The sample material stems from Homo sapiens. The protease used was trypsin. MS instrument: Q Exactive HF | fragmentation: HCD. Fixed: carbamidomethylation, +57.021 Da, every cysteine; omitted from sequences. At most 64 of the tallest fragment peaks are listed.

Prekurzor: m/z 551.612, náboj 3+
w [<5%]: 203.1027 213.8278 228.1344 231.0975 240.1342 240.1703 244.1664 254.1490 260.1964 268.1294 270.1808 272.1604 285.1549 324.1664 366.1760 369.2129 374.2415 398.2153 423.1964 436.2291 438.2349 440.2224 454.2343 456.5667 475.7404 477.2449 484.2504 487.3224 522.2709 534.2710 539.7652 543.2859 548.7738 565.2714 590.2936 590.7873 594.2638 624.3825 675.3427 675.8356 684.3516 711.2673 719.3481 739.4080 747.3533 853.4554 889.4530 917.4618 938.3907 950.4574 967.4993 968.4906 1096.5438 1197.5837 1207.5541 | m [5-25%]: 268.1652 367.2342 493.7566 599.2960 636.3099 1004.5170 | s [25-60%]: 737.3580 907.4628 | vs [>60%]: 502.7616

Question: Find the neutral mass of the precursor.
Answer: M = (m/z − 1.00728) × 3 = 1651.814 Da.

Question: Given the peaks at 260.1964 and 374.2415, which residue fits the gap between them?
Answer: The step is 114.0451; asparagine (N) has residue mass 114.0429 and matches it.

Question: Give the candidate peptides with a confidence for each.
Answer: EGVK(ac)TENNDHINLK
Confidence: 99%

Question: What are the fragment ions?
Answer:
y4²⁺ 244.1664
y2 260.1964
b3-H2O 268.1294
y3 374.2415
b4-H2O 438.2349
y11³⁺ 456.5667
y8-NH3²⁺ 475.7404
y8²⁺ 484.2504
y4 487.3224
y9-H2O²⁺ 539.7652
y9²⁺ 548.7738
y10-H2O²⁺ 590.2936
y10-NH3²⁺ 590.7873
y10²⁺ 599.2960
y5 624.3825
y11-H2O²⁺ 675.3427
y11-NH3²⁺ 675.8356
y11²⁺ 684.3516
y6 739.4080
y7 853.4554
y8-NH3 950.4574
y8 967.4993
y9 1096.5438
y10 1197.5837